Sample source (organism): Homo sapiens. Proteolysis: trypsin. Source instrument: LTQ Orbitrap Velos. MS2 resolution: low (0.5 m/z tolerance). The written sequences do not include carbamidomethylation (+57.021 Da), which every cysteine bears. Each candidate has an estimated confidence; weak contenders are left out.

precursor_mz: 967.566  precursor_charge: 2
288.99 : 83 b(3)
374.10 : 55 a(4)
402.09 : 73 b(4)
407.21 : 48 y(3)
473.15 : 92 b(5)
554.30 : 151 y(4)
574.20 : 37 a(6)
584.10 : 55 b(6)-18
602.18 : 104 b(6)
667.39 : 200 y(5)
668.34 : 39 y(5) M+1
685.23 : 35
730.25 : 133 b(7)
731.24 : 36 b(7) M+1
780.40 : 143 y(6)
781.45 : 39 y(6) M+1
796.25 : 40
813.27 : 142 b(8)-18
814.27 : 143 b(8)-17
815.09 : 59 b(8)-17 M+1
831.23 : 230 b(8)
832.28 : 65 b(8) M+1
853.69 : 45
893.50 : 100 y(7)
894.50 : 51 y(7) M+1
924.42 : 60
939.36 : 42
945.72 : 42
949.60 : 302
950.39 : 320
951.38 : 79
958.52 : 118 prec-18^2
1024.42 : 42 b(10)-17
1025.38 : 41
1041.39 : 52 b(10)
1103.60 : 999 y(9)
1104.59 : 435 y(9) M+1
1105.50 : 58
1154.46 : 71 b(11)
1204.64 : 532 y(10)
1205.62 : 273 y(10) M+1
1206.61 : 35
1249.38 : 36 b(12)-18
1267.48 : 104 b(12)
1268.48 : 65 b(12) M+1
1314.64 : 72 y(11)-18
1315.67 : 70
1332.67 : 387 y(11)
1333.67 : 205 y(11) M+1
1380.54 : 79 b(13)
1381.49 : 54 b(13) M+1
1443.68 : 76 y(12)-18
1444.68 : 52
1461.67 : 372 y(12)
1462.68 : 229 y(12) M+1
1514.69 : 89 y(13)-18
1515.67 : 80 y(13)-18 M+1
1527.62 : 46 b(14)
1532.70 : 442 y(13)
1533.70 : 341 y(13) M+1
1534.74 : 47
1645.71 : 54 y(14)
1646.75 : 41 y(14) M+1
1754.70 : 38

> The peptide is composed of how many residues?
Number of residues: 17.

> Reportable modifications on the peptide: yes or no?
Yes, the peptide carries a heavy SILAC label on R17.

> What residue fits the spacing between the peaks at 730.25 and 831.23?
A residue mass of 101.05, that of threonine (T), matches the observed gap of 100.98.

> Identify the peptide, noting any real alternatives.
1. CGAIAEQTPILLLFLLR[Label:13C(6)]: 99%

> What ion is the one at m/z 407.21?
It is y(3) at m/z 407.21: the last 3 residues (LLR), charge 1+.

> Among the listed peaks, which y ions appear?
y3, y4, y5, y6, y7, y9, y10, y11, y12, y13 and y14.

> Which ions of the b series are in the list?
b3, b4, b5, b6, b7, b8, b10, b11, b12, b13 and b14.

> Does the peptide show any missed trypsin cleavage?
There are none.